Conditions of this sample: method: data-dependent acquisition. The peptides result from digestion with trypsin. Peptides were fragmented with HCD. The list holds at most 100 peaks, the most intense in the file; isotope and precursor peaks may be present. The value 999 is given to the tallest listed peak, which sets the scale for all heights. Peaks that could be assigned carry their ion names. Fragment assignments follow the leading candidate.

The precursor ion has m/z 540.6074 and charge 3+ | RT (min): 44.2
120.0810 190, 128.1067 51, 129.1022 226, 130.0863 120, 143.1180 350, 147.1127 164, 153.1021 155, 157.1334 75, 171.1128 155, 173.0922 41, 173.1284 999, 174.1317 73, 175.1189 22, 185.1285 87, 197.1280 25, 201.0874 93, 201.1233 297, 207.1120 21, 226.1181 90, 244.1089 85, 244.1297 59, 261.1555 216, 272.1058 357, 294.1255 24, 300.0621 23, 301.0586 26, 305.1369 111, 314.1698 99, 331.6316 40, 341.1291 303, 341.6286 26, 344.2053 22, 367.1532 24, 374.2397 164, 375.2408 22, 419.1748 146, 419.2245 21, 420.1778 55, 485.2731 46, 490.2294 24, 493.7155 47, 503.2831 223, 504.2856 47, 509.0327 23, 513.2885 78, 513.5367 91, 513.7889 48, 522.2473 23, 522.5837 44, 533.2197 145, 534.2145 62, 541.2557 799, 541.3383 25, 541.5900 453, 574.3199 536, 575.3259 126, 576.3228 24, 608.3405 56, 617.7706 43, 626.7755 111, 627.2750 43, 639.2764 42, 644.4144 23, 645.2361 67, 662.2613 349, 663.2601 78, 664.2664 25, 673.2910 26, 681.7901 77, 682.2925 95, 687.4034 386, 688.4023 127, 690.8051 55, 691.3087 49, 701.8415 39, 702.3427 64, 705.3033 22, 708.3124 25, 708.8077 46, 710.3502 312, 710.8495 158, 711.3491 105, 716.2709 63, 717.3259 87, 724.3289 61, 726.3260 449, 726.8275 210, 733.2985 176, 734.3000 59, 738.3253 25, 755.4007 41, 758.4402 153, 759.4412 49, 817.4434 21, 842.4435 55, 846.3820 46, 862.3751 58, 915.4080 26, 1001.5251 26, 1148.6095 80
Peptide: not identified
Neutral mass: 1618.800 Da